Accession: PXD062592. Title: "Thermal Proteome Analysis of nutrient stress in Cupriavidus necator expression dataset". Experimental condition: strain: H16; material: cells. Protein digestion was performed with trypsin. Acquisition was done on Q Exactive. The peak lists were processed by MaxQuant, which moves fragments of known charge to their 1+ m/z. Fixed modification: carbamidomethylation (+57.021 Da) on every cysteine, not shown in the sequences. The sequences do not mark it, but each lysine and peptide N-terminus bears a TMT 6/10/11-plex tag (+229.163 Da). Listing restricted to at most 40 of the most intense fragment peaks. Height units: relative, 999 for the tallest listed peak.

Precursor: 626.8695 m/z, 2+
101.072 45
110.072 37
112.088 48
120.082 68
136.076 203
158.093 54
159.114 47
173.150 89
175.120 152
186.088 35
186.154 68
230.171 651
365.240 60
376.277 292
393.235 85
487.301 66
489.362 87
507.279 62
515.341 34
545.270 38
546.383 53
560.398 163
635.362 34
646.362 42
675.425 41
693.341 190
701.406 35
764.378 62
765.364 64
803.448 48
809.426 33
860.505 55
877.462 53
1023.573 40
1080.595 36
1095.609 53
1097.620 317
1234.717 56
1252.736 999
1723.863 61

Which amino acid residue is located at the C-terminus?
Lysine (K)

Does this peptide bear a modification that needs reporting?
No modifications to list.

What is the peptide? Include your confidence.
YNADALK, high

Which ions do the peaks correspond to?
immonium Y (136.076); whole tag (230.171); a1 (365.240); y1 (376.277); b1 (393.235); y2 (489.362); b2 (507.279); y3 (560.398); y4 (675.425); b4 (693.341); b5 (764.378); y6 (860.505); b6 (877.462); precursor (1252.736)

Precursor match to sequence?
The error is +1.2 ppm, given a calculated m/z of 626.8687.

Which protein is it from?
Zinc-carboxypeptidase (H16_A1107, Q0KCM3), residues 319 to 325.